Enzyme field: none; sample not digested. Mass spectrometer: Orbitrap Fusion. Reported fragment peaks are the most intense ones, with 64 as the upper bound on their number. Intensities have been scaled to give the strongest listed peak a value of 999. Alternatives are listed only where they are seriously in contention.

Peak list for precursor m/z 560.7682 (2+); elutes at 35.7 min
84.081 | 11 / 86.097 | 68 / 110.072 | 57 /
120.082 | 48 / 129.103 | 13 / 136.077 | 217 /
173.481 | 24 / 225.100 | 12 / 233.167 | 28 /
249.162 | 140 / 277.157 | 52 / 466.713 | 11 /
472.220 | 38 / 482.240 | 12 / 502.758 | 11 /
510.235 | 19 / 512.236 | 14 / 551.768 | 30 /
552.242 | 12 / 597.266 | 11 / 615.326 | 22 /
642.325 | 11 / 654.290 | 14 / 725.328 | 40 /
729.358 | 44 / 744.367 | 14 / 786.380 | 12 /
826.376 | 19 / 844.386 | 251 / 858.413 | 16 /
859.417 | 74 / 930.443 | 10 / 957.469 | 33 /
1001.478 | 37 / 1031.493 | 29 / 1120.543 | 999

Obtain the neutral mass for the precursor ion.
1119.522 Da = 2 × (m/z − 1.00728).

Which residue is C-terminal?
Threonine [T].

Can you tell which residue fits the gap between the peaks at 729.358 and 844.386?
For a gap of 115.028, the match is aspartate (D), with residue mass 115.027.

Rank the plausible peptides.
YLDSGIHSGAT (very high, 99%)

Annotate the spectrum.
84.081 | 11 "unassigned" / 86.097 | 68 "imm. L/I" / 110.072 | 57 "imm. H" /
120.082 | 48 "unassigned" / 129.103 | 13 "unassigned" / 136.077 | 217 "imm. Y" /
173.481 | 24 "unassigned" / 225.100 | 12 "int HS" / 233.167 | 28 "unassigned" /
249.162 | 140 "a2" / 277.157 | 52 "b2" / 466.713 | 11 "unassigned" /
472.220 | 38 "y5" / 482.240 | 12 "unassigned" / 502.758 | 11 "unassigned" /
510.235 | 19 "unassigned" / 512.236 | 14 "unassigned" / 551.768 | 30 "precursor-H2O++" /
552.242 | 12 "unassigned" / 597.266 | 11 "unassigned" / 615.326 | 22 "unassigned" /
642.325 | 11 "y7" / 654.290 | 14 "unassigned" / 725.328 | 40 "unassigned" /
729.358 | 44 "y8" / 744.367 | 14 "unassigned" / 786.380 | 12 "b7" /
826.376 | 19 "y9-H2O" / 844.386 | 251 "y9" / 858.413 | 16 "unassigned" /
859.417 | 74 "unassigned" / 930.443 | 10 "b9" / 957.469 | 33 "y10" /
1001.478 | 37 "b10" / 1031.493 | 29 "unassigned" / 1120.543 | 999 "precursor"

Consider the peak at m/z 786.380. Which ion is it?
m/z 786.380 = b7; the first 7 residues (YLDSGIH), charge 1+.

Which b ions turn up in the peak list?
b2, b7, b9 and b10.

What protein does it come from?
Catenin beta-1 (CTNNB1, P35222), residues 30 to 40.